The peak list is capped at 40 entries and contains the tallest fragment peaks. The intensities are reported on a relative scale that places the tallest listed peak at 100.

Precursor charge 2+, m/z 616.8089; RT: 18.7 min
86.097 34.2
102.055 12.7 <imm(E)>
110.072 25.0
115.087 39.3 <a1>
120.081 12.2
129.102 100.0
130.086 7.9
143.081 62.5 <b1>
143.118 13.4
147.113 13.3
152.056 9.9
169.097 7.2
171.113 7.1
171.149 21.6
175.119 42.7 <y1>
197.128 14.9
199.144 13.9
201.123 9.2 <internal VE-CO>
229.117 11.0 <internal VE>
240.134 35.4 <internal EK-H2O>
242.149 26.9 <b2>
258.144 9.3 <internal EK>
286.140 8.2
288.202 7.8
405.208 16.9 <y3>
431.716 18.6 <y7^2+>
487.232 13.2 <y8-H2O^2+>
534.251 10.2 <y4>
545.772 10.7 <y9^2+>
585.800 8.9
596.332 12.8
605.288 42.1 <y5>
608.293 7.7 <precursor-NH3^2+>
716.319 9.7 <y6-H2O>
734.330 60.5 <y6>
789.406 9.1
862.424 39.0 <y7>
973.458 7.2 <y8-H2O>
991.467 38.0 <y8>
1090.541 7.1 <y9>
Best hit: (carb)-VVEKEAETER (almost certain, 99%)
PTMs: carbamylation on the N-terminus
Precursor error: -1.0 ppm
Measured neutral mass: 1231.603 Da

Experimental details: The sample comes from Homo sapiens. Experimental condition: material: lung tissue; clinical group: lung squamous cell carcinoma tumor; method: label-free LC-MS/MS, Q Exactive, basic reversed-phase fractionation; fraction: bRPLC fraction 05. Digestion: trypsin. MS2 fragmentation method: HCD.